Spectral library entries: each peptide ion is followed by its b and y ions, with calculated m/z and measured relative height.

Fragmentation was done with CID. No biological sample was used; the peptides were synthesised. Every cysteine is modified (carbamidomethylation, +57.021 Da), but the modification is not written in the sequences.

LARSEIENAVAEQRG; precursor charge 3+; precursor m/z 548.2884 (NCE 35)
[232.14,0.02] (y(2));
[280.64,0.03] (y(5)^2);
[330.18,0.12] (y(6)^2);
[341.23,0.02] (b(3));
[360.20,0.12] (y(3));
[365.70,0.02] (y(7)^2);
[400.22,0.04] (b(7)^2);
[422.72,0.03] (y(8)^2);
[428.26,0.03] (b(4));
[457.24,0.08] (b(8)^2);
[487.24,0.02] (y(9)^2);
[489.24,0.31] (y(4));
[492.76,0.59] (b(9)^2);
[542.29,0.07] (b(10)^2);
[557.30,0.03] (b(5));
[560.28,1.00] (y(5));
[577.81,0.22] (b(11)^2);
[642.33,0.16] (b(12)^2);
[659.35,0.31] (y(6));
[670.39,0.07] (b(6));
[706.36,0.05] (b(13)^2);
[730.38,0.04] (y(7));
[799.43,0.07] (b(7));
[844.43,0.02] (y(8));
[913.47,0.02] (b(8));
[984.51,0.12] (b(9));
[1083.58,0.02] (b(10))

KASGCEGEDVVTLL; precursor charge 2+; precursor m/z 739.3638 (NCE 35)
[245.19,0.06] (y(2));
[346.23,0.09] (y(3));
[445.30,0.07] (y(4));
[504.22,0.04] (b(5));
[566.75,0.04] (b(11)^2);
[617.27,0.31] (b(12)^2);
[633.27,0.04] (b(6));
[659.40,0.15] (y(6));
[673.82,1.00] (b(13)^2);
[819.33,0.06] (b(8));
[934.36,0.02] (b(9));
[1033.43,0.17] (b(10));
[1132.49,0.52] (b(11));
[1233.54,0.20] (b(12))

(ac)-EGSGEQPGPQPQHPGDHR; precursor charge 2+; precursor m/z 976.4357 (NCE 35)
[312.18,0.71] (y(2));
[316.11,0.01] (b(3));
[373.14,0.01] (b(4));
[427.20,0.02] (y(3));
[484.23,0.04] (y(4));
[502.18,0.05] (b(5));
[581.28,0.70] (y(5));
[584.78,0.01] (y(10)^2);
[613.29,0.06] (y(11)^2);
[661.82,0.49] (y(12)^2);
[718.34,0.34] (y(6));
[725.85,0.04] (y(13)^2);
[727.29,0.02] (b(7));
[784.31,0.02] (b(8));
[818.88,0.06] (y(15)^2);
[820.85,0.01] (b(16)^2);
[846.40,0.04] (y(7));
[862.40,0.02] (y(16)^2);
[881.36,0.12] (b(9));
[889.38,0.03] (b(17)^2);
[890.91,0.45] (y(17)^2);
[943.45,0.91] (y(8));
[1009.42,0.03] (b(10));
[1168.56,0.14] (y(10));
[1225.58,0.08] (y(11));
[1234.53,0.01] (b(12));
[1322.63,0.44] (y(12));
[1371.59,0.43] (b(13));
[1450.69,0.01] (y(13));
[1525.67,0.04] (b(15));
[1640.69,1.00] (b(16));
[1777.75,0.10] (b(17))

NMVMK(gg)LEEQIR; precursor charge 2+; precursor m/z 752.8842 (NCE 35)
[246.09,0.17] (b(2));
[288.20,0.15] (y(2));
[345.16,0.49] (b(3));
[359.67,0.03] (b(5)^2);
[416.26,0.32] (y(3));
[476.20,0.10] (b(4));
[480.74,0.02] (b(7)^2);
[515.29,0.18] (y(7)^2);
[545.30,0.58] (y(4));
[580.81,0.36] (y(8)^2);
[609.29,0.05] (b(9)^2);
[630.34,0.71] (y(9)^2);
[665.83,0.06] (b(10)^2);
[674.35,0.81] (y(5));
[695.86,1.00] (y(10)^2);
[718.34,0.37] (b(5));
[787.43,0.99] (y(6));
[831.42,0.25] (b(6));
[960.46,0.26] (b(7));
[1029.57,0.66] (y(7));
[1089.51,0.16] (b(8));
[1160.61,0.83] (y(8));
[1217.57,0.13] (b(9));
[1259.68,0.23] (y(9));
[1330.65,0.40] (b(10))

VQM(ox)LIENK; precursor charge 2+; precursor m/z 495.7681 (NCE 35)
[147.11,0.01] (y(1));
[228.13,0.31] (b(2));
[261.16,0.21] (y(2));
[375.17,0.12] (b(3));
[382.20,0.02] (y(6)^2);
[390.20,0.28] (y(3));
[446.23,0.30] (y(7)^2);
[488.25,0.03] (b(4));
[503.28,0.17] (y(4));
[601.34,0.25] (b(5));
[616.37,0.30] (y(5));
[730.38,0.14] (b(6));
[763.40,1.00] (y(6));
[844.42,0.05] (b(7));
[891.46,0.04] (y(7))

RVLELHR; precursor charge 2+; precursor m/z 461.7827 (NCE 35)
[175.12,0.48] (y(1));
[256.18,0.01] (b(2));
[277.66,0.01] (y(4)^2);
[312.18,0.04] (y(2));
[369.26,0.05] (b(3));
[374.73,0.15] (b(6)^2);
[383.73,0.12] (y(6)^2);
[425.26,0.45] (y(3));
[498.30,0.43] (b(4));
[554.30,0.05] (y(4));
[611.39,0.26] (b(5));
[667.39,0.16] (y(5));
[748.45,1.00] (b(6));
[766.46,0.29] (y(6))

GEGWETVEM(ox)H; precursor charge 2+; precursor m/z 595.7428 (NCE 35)
[187.07,0.05] (b(2));
[244.09,0.17] (b(3));
[303.11,0.06] (y(2));
[316.64,0.03] (y(5)^2);
[381.16,0.01] (y(6)^2);
[430.17,0.25] (b(4));
[432.15,0.34] (y(3));
[474.20,0.13] (y(7)^2);
[502.71,0.23] (y(8)^2);
[531.22,0.30] (y(4));
[559.21,0.21] (b(5));
[567.23,0.12] (y(9)^2);
[632.27,0.65] (y(5));
[660.26,0.07] (b(6));
[759.33,0.21] (b(7));
[761.31,1.00] (y(6));
[888.37,0.06] (b(8));
[947.39,0.08] (y(7));
[1004.41,0.25] (y(8));
[1035.41,0.03] (b(9))

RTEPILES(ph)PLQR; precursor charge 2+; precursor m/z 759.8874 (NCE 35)
[258.16,0.02] (b(2));
[303.18,0.06] (y(2));
[355.71,0.04] (b(6)^2);
[387.20,0.20] (b(3));
[416.26,0.02] (y(3));
[461.72,0.03] (y(7)^2);
[484.25,0.03] (b(4));
[503.73,0.02] (b(8)^2);
[513.31,1.00] (y(4));
[518.27,0.03] (y(8)^2);
[552.26,0.04] (b(9)^2);
[597.34,0.14] (b(5));
[608.80,0.02] (b(10)^2);
[631.31,0.08] (y(10)^2);
[672.83,0.05] (b(11)^2);
[680.31,0.15] (y(5));
[681.84,0.04] (y(11)^2);
[710.42,0.36] (b(6));
[809.36,0.02] (y(6));
[839.46,0.21] (b(7));
[922.44,0.07] (y(7));
[1006.46,0.02] (b(8));
[1035.52,0.06] (y(8));
[1132.58,0.18] (y(9));
[1216.60,0.04] (b(10));
[1344.66,0.07] (b(11))

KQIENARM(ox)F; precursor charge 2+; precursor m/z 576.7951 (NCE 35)
[257.16,0.11] (b(2));
[370.24,0.11] (b(3));
[420.74,0.11] (b(7)^2);
[469.22,0.11] (y(3));
[494.26,0.22] (b(8)^2);
[499.29,0.17] (b(4));
[512.75,0.11] (y(8)^2);
[540.26,0.17] (y(4));
[654.30,0.44] (y(5));
[783.35,0.56] (y(6));
[840.47,0.06] (b(7));
[896.43,1.00] (y(7));
[1024.49,0.78] (y(8))

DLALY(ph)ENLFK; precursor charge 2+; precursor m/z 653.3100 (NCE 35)
[229.12,0.16] (b(2));
[294.18,0.06] (y(2));
[300.16,0.30] (b(3));
[407.27,0.02] (y(3));
[413.24,0.11] (b(4));
[503.74,0.18] (y(7)^2);
[521.31,0.03] (y(4));
[539.25,1.00] (y(8)^2);
[595.80,0.03] (y(9)^2);
[785.31,0.02] (b(6));
[893.38,0.62] (y(6));
[899.35,0.01] (b(7));
[1006.46,0.44] (y(7));
[1012.44,0.06] (b(8));
[1077.50,0.23] (y(8));
[1159.51,0.05] (b(9))

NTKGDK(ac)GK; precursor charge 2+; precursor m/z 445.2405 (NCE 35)
[147.11,0.02] (y(1));
[204.13,0.03] (y(2));
[216.10,0.13] (b(2));
[337.70,0.37] (y(6)^2);
[344.19,0.04] (b(3));
[372.19,0.01] (b(7)^2);
[374.24,0.58] (y(3));
[388.22,0.37] (y(7)^2);
[401.21,0.03] (b(4));
[489.27,0.05] (y(4));
[516.24,0.43] (b(5));
[546.29,1.00] (y(5));
[674.38,0.52] (y(6));
[686.35,0.05] (b(6));
[743.37,0.07] (b(7));
[775.43,0.03] (y(7))

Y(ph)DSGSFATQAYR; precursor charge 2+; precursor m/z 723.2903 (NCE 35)
[338.18,0.33] (y(2));
[359.06,0.12] (b(2));
[409.22,0.54] (y(3));
[428.72,0.05] (y(7)^2);
[446.10,0.11] (b(3));
[472.24,0.01] (y(8)^2);
[503.12,0.04] (b(4));
[537.28,0.52] (y(4));
[544.26,0.23] (y(10)^2);
[590.15,0.17] (b(5));
[601.78,0.11] (y(11)^2);
[638.33,1.00] (y(5));
[709.36,0.88] (y(6));
[737.22,0.15] (b(6));
[808.25,0.39] (b(7));
[856.43,0.51] (y(7));
[909.30,0.14] (b(8));
[943.46,0.23] (y(8));
[1000.48,0.26] (y(9));
[1037.36,0.21] (b(9));
[1087.52,0.24] (y(10));
[1108.40,0.26] (b(10));
[1202.54,0.04] (y(11));
[1271.46,0.22] (b(11))

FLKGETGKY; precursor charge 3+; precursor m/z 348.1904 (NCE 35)
[182.08,0.15] (y(1));
[234.63,0.11] (y(4)^2);
[261.16,0.14] (b(2));
[288.16,0.13] (b(5)^2);
[310.18,0.02] (y(2));
[327.66,0.02] (y(6)^2);
[338.69,0.12] (b(6)^2);
[367.20,0.16] (y(3));
[391.71,1.00] (y(7)^2);
[431.25,0.09] (b(8)^2);
[448.25,0.94] (y(8)^2);
[468.25,0.17] (y(4));
[575.32,0.05] (b(5));
[654.31,0.07] (y(6))

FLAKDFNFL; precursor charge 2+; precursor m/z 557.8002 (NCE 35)
[230.65,0.22] (b(4)^2);
[261.16,0.39] (b(2));
[279.17,0.20] (y(2));
[332.20,0.07] (b(3));
[393.21,0.04] (y(3));
[418.72,0.06] (b(7)^2);
[460.29,0.06] (b(4));
[484.27,0.12] (y(8)^2);
[492.25,1.00] (b(8)^2);
[540.28,0.13] (y(4));
[575.32,0.03] (b(5));
[655.31,0.04] (y(5));
[722.39,0.09] (b(6));
[783.40,0.10] (y(6));
[836.43,0.51] (b(7));
[854.44,0.95] (y(7));
[967.52,0.04] (y(8));
[983.50,0.34] (b(8))